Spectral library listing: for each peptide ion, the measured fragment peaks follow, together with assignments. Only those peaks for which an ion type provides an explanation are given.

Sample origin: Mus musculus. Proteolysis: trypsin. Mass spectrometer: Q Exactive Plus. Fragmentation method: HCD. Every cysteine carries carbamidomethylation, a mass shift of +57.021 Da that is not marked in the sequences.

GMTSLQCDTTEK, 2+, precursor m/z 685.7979
101.07 14 imm(Q)
102.06 13 imm(E)
129.10 60 y1-H2O
130.09 17 y1-NH3
147.11 48 y1
161.07 52 a2
171.08 13 int(TS-H2O)
173.13 13 int(SL-CO)
189.07 66 b2
189.09 28 int(TS)
201.12 10 int(SL)
242.15 13 int(LQ)
258.14 13 y2-H2O
290.12 36 b3
359.14 18 b4-H2O
377.20 16 y3
441.19 9 y7++
478.25 18 y4
593.28 14 y5
753.31 99 y6
863.36 33 y7-H2O
864.34 63 y7-NH3
881.36 100 y7
994.44 68 y8
1081.48 85 y9
1182.53 43 y10
How sure: 0.99

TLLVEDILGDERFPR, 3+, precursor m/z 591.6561
175.12 20 y1
187.14 100 a2
197.13 4 b2-H2O
199.18 7 int(LL-CO)
201.12 6 int(VE-CO)
215.14 50 b2
227.18 4 int(LL)
229.12 5 int(VE)
328.22 7 b3
352.69 21 y5++
457.23 7 int(LVED)
551.80 31 y9++
609.32 14 y10++
664.84 4 y11-H2O++
673.84 36 y11++
704.38 8 y5
723.37 56 y12++
779.91 75 y13++
859.40 16 y7-NH3
972.49 6 y8-NH3
How sure: 0.99